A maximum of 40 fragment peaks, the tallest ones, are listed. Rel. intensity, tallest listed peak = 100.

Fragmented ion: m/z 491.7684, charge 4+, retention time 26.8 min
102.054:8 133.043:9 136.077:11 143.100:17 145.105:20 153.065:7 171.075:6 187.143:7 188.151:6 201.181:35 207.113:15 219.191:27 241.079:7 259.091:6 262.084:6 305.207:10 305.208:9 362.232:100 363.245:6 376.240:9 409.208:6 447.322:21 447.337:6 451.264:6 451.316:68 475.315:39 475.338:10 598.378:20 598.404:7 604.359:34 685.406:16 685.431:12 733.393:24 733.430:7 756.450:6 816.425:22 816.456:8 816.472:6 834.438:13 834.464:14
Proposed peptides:
1. [iTRAQ8plex]-GIEETIC[Carbamidomethyl]TASFK[iTRAQ8plex], confident, 99%
Theoretical neutral mass: 1963.0546 Da
Mass error: -5.1 ppm
Bond coverage: 9 of 11
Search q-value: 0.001
Precursor neutral mass: 1963.044 Da
Specificity: one end was not made by the enzyme
Peak assignments:
102.054 8 imm E
133.043 9 imm C(cam)
136.077 11 unassigned
143.100 17 unassigned
145.105 20 unassigned
153.065 7 unassigned
171.075 6 unassigned
187.143 7 unassigned
188.151 6 unassigned
201.181 35 unassigned
207.113 15 unassigned
219.191 27 unassigned
241.079 7 int. EE-H2O
259.091 6 int. EE
262.084 6 int. C[Carbamidomethyl]T
305.207 10 unassigned
305.208 9 cleaved tag
362.232 100 b1
363.245 6 unassigned
376.240 9 unassigned
409.208 6 unassigned
447.322 21 a2
447.337 6 unassigned
451.264 6 unassigned
451.316 68 y1
475.315 39 b2
475.338 10 unassigned
598.378 20 y2
598.404 7 unassigned
604.359 34 b3
685.406 16 unassigned
685.431 12 y3
733.393 24 b4
733.430 7 unassigned
756.450 6 y4
816.425 22 b5-H2O
816.456 8 unassigned
816.472 6 unassigned
834.438 13 b5
834.464 14 unassigned

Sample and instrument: Sample: Arachis hypogaea. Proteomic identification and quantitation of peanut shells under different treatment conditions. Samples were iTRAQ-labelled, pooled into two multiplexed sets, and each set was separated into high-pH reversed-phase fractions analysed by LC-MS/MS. Conditions of this sample: run type: fraction series; material: shell; extract: high-pH reversed-phase peptide fraction; itraq channels: mixed treatment conditions. Protein digestion was performed with trypsin. MS instrument: TripleTOF 5600.